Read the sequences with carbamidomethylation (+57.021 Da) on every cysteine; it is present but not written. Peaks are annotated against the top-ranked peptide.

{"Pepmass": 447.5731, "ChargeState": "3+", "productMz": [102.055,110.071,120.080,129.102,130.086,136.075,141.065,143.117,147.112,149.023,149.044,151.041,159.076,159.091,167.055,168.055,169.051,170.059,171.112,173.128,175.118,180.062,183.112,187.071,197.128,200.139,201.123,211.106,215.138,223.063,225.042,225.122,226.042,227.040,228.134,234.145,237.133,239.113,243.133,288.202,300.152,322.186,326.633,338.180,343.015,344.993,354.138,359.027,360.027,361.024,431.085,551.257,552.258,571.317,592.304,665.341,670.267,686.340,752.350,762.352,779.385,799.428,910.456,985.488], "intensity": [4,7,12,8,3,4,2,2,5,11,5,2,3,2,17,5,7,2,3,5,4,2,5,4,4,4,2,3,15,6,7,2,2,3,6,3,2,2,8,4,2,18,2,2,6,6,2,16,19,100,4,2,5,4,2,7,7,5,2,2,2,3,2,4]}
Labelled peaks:
y(1) 147.11
y(2) 234.15
y(5) 571.32
y(6) 686.34
y(7) 799.43
y(9) 985.49
b(2) 243.13
y(1)-H2O 129.10
y(1)-NH3 130.09
y(8)-H2O 910.46
b(2)-H2O 225.12
a(2) 215.14
immonium E 102.06
immonium H 110.07
Ranked matches:
#1 IELGEIDTHVSK (prob. 90%)
Modifications: none
Formula: C58H97N15O21
Error: -0.7 ppm
Explained intensity: 17%
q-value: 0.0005
Protein: Alpha-aminoadipate reductase (DASC09_018880, A0AAV5QI91)
Measured neutral mass: 1339.697 Da
Stretches of unproven order: I1-E2, G4-E5, T8-V10

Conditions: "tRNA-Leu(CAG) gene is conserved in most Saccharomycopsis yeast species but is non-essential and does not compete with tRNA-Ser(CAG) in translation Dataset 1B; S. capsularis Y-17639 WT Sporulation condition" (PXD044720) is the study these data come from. Source organism: Saccharomycopsis capsularis. Digestion enzyme: trypsin. The instrument in this experiment was Q Exactive. Note that fragments of known charge are reported as if singly charged.